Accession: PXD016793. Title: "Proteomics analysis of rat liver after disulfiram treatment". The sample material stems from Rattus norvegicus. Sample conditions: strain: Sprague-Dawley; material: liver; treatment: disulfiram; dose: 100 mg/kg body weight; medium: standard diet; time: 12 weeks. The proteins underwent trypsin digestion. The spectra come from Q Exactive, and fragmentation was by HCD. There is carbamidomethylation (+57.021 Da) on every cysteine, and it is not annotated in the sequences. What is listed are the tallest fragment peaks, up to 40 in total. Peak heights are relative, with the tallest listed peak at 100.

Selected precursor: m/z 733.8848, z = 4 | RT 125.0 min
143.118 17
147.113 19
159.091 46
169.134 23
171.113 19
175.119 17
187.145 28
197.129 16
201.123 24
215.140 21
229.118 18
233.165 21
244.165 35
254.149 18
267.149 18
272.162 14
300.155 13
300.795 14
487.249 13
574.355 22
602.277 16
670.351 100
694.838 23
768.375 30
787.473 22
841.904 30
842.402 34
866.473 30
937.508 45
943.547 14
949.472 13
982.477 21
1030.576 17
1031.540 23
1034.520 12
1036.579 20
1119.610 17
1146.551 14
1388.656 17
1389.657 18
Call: KGAGLENPVAVTIFFGANDSTLKDENPK
Confidence: probable
Other contenders: -
Chemical formula: C130H206N34O43 | Intensity explained: 71% | Bond coverage: 12 of 27 | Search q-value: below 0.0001 | Protein: Isoamyl acetate-hydrolyzing esterase 1 homolog (Iah1, Q711G3) | Measured neutral mass: 2931.510 Da
Peak assignments:
143.118 17 internal GL-CO
147.113 19 y1
159.091 46 n/a
169.134 23 internal PV-CO
171.113 19 internal GL
175.119 17 n/a
187.145 28 internal TI-CO
197.129 16 internal PV
201.123 24 internal VT
215.140 21 internal TI
229.118 18 n/a
233.165 21 n/a
244.165 35 y2
254.149 18 internal AVT-H2O
267.149 18 n/a
272.162 14 internal AVT
300.155 13 internal GLE
300.795 14 n/a
487.249 13 y4
574.355 22 n/a
602.277 16 y5
670.351 100 b7
694.838 23 y13++
768.375 30 y14++
787.473 22 n/a
841.904 30 y15++
842.402 34 y15++ M+1
866.473 30 b9
937.508 45 b10
943.547 14 n/a
949.472 13 n/a
982.477 21 n/a
1030.576 17 n/a
1031.540 23 y9
1034.520 12 n/a
1036.579 20 b11
1119.610 17 b12-H2O
1146.551 14 n/a
1388.656 17 y13
1389.657 18 y13 M+1